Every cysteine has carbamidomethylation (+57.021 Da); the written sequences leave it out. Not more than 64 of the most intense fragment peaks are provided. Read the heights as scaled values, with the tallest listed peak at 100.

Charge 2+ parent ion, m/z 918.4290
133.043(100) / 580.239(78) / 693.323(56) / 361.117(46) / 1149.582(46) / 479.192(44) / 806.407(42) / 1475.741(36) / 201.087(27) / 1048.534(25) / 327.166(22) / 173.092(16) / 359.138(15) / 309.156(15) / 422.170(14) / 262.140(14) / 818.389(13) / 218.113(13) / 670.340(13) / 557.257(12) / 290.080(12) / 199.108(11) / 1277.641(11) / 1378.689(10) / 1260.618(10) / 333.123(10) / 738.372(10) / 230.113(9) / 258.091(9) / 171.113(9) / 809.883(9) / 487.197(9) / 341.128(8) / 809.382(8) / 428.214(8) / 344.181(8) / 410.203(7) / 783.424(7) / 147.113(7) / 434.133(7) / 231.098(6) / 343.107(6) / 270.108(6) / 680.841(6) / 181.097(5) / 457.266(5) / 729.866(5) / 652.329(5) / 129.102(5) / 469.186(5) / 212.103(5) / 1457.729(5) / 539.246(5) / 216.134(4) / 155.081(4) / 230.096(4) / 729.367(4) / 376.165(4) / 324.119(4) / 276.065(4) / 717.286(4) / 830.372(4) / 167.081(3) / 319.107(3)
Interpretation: AECPTQTEIIITGCDK
Probability correct: 99%
Modifications: only the fixed ones
Chemical formula: C75H126N20O29S2
Calculated monoisotopic mass: 1834.8441 Da
Intensity explained: 92%
From protein: Large ribosomal subunit protein uL6 (rplF, B6EPU0)
Measured neutral mass: 1834.843 Da
Residues the ladder does not order: A1-E2, E8-I9
Peak assignments:
133.043 → C(cam) immonium
580.239 → y5
693.323 → y6
361.117 → b3
1149.582 → y10
479.192 → y4
806.407 → y7
1475.741 → y13
201.087 → b2
1048.534 → y9
327.166 → internal PTQ
173.092 → a2
359.138 → internal CPT
309.156 → internal PTQ-H2O
422.170 → y3
262.140 → y2
818.389 → y14^2
670.340 → internal PTQTEI
557.257 → internal PTQTE
290.080 → internal EC
199.108 → internal PT
1277.641 → y11
1378.689 → y12
1260.618 → y11-NH3
333.123 → a3
738.372 → y13^2
230.113 → internal TQ
258.091 → internal CP
171.113 → internal PT-CO
809.883 → y14-NH3^2
487.197 → internal CPTQ
341.128 → internal CPT-H2O
809.382 → y14-H2O^2
428.214 → internal PTQT
344.181 → internal TEI
147.113 → y1
434.133 → internal TGCD
231.098 → internal TE
343.107 → b3-H2O
680.841 → y12-H2O^2
181.097 → internal PT-H2O
457.266 → internal TEII
729.866 → y13-NH3^2
129.102 → y1-H2O
212.103 → internal TQ-H2O
1457.729 → y13-H2O
230.096 → internal CP-CO
729.367 → y13-H2O^2
276.065 → internal CD
319.107 → internal TGC

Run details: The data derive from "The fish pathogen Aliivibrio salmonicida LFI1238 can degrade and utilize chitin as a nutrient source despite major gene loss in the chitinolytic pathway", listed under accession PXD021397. Species sampled: Aliivibrio salmonicida LFI1238. Conditions of this sample: strain: LFI1238; medium: minimal medium with 1% beta-chitin as sole carbon source; time: mid-exponential phase. Enzymatic digestion was performed using trypsin. The fragmentation method was HCD, and the measurements were made on Q Exactive.